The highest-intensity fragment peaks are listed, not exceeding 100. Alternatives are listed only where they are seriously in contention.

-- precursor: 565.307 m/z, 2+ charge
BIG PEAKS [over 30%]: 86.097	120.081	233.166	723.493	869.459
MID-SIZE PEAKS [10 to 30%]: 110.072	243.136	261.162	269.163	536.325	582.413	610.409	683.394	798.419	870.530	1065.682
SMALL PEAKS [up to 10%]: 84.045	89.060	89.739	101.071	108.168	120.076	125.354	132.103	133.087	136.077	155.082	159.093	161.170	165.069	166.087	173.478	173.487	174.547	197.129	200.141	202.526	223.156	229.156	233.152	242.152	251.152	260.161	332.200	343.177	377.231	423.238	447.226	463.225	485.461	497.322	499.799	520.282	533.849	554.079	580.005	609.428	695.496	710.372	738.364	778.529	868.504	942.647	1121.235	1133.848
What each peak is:
ion	m/z
L/I immonium	86.097
H immonium	110.072
F immonium	120.081
y1	132.103
internal-PG	155.082
a2	233.166
y2-H2O	251.152
b2	261.162
y2	269.163
b3	332.200
b4	447.226
y5	536.325
y6	683.394
y7	798.419
y8	869.459
Interpretation: FIADFPGLHL (confidence 0.99)
Chemical formula: C56H80N12O13 | Theoretical neutral mass: 1128.5968 Da | Matched intensity: 60% | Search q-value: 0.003 | From protein: Vitamin K-dependent gamma-carboxylase (GGCX, P38435) | Precursor neutral mass: 1128.599 Da | Residues whose order the peaks leave open: F1-I2, P6-L8
Further peaks fit a co-eluting peptide: RLLNILM(+15.99)QL, charge 2, m/z 565.34; its peaks: y2 260.161, b4 497.322, y4 520.282, b5 610.409, b6 723.493, b7 870.530

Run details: Origin (species): Homo sapiens. The sample: run type: fraction series; strain: SK-N-MC expressing HLA-A*02:01; material: cells; health: Ewing sarcoma; treatment: untreated; extract: HLA class I peptides (bb7.2 immunoprecipitation); fraction: 2. There was no protease digestion in this experiment. MS used: Orbitrap Fusion.